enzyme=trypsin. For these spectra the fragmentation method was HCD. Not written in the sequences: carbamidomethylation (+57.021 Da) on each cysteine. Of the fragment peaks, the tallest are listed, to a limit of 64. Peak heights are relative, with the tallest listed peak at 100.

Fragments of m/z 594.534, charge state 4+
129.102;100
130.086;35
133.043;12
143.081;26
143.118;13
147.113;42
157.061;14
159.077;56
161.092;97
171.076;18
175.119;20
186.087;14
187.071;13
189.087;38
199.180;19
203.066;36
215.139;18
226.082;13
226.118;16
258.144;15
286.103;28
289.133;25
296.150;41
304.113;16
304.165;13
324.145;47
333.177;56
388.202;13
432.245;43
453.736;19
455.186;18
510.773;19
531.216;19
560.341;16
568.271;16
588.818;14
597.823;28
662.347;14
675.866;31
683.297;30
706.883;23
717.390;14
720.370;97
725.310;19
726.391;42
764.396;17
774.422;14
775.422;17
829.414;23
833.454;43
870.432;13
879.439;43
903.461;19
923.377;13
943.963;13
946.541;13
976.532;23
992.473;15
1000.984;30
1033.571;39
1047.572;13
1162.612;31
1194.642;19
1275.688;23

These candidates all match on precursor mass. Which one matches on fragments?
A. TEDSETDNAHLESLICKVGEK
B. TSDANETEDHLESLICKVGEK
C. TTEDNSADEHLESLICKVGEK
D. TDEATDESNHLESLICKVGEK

Choice B, TSDANETEDHLESLICKVGEK. In terms of matched b and y ions, the counts are 11 for A, 17 for B, 11 for C and 11 for D.

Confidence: 99%
Annotated peaks: y1-H2O at 129.102 | y1-NH3 at 130.086 | Imm-C(cam) at 133.043 | y1 at 147.113 | internal DA-CO at 159.077 | a2 at 161.092 | b2-H2O at 171.076 | internal AN at 186.087 | internal DA at 187.071 | b2 at 189.087 | internal SD at 203.066 | y2-H2O at 258.144 | b3-H2O at 286.103 | internal CK at 289.133 | b3 at 304.113 | y3 at 333.177 | internal CKV at 388.202 | y4 at 432.245 | y5 at 560.341 | y12^2 at 706.883 | y6 at 720.370 | y13^2 at 764.396 | y7 at 833.454 | y15-H2O^2 at 870.432 | y15^2 at 879.439 | y16^2 at 943.963 | y8 at 946.541 | y17-NH3^2 at 992.473 | y17^2 at 1000.984 | y9 at 1033.571 | y10 at 1162.612 | y11 at 1275.688